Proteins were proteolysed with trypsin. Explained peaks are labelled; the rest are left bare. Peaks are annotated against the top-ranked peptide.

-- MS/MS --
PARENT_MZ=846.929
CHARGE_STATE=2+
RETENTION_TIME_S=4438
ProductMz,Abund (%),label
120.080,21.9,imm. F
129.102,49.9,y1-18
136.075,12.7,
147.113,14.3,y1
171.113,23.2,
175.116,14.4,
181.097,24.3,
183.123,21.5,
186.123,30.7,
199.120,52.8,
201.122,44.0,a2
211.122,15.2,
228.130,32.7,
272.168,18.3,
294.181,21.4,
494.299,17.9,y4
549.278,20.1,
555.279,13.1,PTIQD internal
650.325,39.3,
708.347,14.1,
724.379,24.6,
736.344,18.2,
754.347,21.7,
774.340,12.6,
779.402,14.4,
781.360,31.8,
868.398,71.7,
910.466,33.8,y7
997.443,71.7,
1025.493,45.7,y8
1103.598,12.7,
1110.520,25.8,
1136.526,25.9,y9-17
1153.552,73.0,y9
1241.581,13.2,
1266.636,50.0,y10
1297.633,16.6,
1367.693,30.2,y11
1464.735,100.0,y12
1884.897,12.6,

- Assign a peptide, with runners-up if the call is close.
  EVPTIQDWTESFLK
Certainty: 98%

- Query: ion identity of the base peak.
  m/z 1464.735: y12, the last 12 residues (PTIQDWTESFLK), charge 1+.

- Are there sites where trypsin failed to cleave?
  Missed sites: 0.

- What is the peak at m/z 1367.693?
  The ion y11 gives the peak at m/z 1367.693; it corresponds to the last 11 residues (TIQDWTESFLK), charge 1+.